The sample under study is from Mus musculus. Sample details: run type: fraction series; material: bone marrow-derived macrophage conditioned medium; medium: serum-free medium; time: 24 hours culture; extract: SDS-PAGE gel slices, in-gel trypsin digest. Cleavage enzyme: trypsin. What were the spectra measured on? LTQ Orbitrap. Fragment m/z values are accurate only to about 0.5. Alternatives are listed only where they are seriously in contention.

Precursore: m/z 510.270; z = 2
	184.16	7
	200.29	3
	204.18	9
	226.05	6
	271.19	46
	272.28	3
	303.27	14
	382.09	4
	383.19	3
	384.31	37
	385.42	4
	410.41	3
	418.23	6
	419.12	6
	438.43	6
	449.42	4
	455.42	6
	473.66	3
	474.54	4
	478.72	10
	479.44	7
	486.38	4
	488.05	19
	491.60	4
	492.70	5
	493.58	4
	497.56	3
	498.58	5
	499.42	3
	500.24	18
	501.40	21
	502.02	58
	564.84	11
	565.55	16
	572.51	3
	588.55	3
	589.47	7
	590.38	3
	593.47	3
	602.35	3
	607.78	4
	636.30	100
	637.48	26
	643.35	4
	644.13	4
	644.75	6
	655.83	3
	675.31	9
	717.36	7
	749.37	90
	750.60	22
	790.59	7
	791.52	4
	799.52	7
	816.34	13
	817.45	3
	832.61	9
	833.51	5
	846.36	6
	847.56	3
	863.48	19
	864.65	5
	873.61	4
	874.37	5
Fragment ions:
* 204.18 = y2+
* 271.19 = b2+
* 303.27 = y3+
* 384.31 = b3+
* 385.42 = b3+ isotope
* 418.23 = y4+
* 455.42 = b4+
* 501.40 = p-H2O++
* 602.35 = b5+
* 636.30 = y6+
* 637.48 = y6+ isotope
* 717.36 = b6+
* 749.37 = y7+
* 816.34 = b7+
* 817.45 = b7+ isotope
* 863.48 = y8+
* 864.65 = y8+ isotope
Top hit: [Carbamidomethyl]-VNLAM[Oxidation]DVGK
Estimated confidence: 85%
Mods: carbamidomethylation on the N-terminus and oxidation on M5
Molecular formula: C42H74N12O15S
Bonds covered: 7 of 8
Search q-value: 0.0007
Source protein: Pyruvate kinase PKM (Pkm, P52480)
Protein positions: 490-498
Measured neutral mass: 1018.525 Da